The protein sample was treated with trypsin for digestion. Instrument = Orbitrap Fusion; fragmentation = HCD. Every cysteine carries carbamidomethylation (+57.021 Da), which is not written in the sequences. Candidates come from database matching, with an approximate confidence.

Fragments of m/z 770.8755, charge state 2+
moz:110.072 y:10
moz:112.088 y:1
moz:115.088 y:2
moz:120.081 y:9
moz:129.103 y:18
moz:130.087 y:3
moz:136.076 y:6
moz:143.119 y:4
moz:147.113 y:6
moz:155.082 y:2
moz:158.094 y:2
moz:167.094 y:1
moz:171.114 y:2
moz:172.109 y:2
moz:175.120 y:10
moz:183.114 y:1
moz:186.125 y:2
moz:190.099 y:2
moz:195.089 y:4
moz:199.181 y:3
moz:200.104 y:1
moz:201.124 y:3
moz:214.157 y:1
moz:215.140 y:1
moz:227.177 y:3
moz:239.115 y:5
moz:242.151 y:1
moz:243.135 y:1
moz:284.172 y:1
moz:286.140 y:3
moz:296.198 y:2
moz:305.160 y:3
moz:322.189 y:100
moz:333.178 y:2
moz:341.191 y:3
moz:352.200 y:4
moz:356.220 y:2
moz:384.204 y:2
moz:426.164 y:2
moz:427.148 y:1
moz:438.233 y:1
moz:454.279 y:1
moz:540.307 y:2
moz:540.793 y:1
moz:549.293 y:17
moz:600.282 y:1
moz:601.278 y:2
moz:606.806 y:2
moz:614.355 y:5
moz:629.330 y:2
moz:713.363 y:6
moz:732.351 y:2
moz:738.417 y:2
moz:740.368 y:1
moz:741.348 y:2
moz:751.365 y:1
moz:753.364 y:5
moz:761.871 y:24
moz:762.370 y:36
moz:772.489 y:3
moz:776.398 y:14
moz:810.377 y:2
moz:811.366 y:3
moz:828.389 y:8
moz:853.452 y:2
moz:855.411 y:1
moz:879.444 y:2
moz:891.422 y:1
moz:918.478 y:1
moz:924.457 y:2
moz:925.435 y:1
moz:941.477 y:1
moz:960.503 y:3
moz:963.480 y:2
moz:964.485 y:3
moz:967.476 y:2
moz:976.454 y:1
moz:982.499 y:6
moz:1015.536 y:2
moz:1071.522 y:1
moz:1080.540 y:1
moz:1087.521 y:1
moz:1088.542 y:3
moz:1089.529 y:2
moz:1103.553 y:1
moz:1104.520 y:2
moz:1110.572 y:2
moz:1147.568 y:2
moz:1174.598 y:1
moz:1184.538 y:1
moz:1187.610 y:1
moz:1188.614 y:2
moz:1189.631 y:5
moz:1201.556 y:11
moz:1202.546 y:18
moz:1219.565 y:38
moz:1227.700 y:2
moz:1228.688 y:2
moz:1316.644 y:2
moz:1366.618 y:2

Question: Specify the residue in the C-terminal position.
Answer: The residue is arginine (R).

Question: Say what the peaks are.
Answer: 112.088 (Imm-R-NH3), 120.081 (Imm-F), 136.076 (Imm-Y), 158.094 (y1-NH3), 172.109 (a2), 175.120 (y1), 200.104 (b2), 305.160 (y2-NH3), 322.189 (y2), 426.164 (b4-H2O), 427.148 (b4-NH3), 549.293 (y8^2), 600.282 (y4), 601.278 (b10-H2O^2), 606.806 (y9^2), 713.363 (b6), 761.871 (precursor-H2O^2), 762.370 (precursor-NH3^2), 810.377 (b7-H2O), 811.366 (b7-NH3), 828.389 (b7), 941.477 (b8), 967.476 (y7-NH3), 1201.556 (b10-H2O), 1202.546 (b10-NH3), 1219.565 (b10)

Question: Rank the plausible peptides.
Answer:
1. QAEDIRDIYDFR (high, 99%)